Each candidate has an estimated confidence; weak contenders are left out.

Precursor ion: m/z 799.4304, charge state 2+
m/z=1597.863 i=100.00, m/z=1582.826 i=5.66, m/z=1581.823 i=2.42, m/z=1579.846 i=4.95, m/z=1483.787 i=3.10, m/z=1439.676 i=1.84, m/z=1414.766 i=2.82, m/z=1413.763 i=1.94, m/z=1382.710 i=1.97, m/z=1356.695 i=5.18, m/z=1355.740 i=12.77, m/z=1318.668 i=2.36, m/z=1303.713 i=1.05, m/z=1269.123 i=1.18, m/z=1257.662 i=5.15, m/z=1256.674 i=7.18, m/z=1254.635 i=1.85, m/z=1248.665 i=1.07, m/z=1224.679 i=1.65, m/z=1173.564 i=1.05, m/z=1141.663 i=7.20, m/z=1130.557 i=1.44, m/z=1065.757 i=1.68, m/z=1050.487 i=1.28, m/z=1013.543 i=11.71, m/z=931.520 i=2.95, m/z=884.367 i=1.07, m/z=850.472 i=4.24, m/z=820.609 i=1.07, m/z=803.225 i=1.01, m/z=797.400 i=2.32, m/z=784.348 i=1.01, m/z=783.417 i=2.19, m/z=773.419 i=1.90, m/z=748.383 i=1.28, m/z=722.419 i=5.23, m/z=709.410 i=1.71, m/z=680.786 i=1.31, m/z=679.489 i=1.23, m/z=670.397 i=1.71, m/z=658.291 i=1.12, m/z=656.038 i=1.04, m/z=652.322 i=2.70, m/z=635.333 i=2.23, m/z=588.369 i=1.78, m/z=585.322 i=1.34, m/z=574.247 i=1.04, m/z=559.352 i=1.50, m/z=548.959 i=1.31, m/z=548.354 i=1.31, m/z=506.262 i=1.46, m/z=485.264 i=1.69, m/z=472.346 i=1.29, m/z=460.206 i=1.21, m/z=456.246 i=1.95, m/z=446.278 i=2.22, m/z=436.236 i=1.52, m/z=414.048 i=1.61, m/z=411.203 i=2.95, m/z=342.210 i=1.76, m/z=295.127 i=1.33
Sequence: LEVN(+0.98)KYQYLLTGR
Reliability: 40%
Observed mass: 1596.846 Da
Annotated peaks: 446.278 is y4, 559.352 is y5, 585.322 is b5, 722.419 is y6, 748.383 is b6, 850.472 is y7, 1013.543 is y8, 1248.665 is b10-NH3, 1256.674 is y10, 1355.740 is y11, 1597.863 is parent

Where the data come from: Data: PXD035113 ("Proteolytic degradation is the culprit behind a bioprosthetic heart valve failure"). Sample origin: Homo sapiens. The proteins were cleaved with trypsin. The mass spectrometer used for acquisition was maXis.